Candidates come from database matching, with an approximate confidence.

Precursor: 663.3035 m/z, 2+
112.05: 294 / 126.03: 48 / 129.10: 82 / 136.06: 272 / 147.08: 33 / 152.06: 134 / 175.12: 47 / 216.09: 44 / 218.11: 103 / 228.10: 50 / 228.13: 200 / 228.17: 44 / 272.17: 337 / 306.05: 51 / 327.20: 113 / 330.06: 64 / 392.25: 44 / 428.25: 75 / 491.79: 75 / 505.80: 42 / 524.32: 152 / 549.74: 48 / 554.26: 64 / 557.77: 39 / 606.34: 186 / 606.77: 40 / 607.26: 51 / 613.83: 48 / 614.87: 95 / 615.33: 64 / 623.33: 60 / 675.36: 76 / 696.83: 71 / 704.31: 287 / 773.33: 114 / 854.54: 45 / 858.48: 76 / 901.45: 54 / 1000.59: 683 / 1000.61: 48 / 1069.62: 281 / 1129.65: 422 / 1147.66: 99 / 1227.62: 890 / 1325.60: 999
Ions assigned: 175.12: y1+, 272.17: y2+, 607.26: y5+, 704.31: y6+, 549.74: y9++, 606.77: y10++, 228.13: b2+, 327.20: b3+, 606.34: y6-H3PO4+, 773.33: y7-H3PO4+, 557.77: y10-H3PO4++, 524.32: b5-H3PO4+, 1325.60: parent+
First choice: INVKS(ph)PPAS(ph)PR
Match confidence: 0.99
Formula: C51H90N16O21P2
Theoretical neutral mass: 1324.5942 Da
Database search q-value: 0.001
Observed mass: 1324.592 Da
Order not fixed by the main ion series: K4-S5, P7-S9

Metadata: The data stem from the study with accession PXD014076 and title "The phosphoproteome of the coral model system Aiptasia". The sample material stems from Exaiptasia diaphana. Phosphoproteomics of the sea anemone Aiptasia comparing aposymbiotic (symbiont-free) and symbiotic anemones. Recorded for this sample: material: whole anemones; extract: TiO2 phosphopeptide enrichment after high pH fractionation. The proteins underwent trypsin digestion. Peaks come from MaxQuant's processed lists, in which most multiply charged fragments are given as 1+.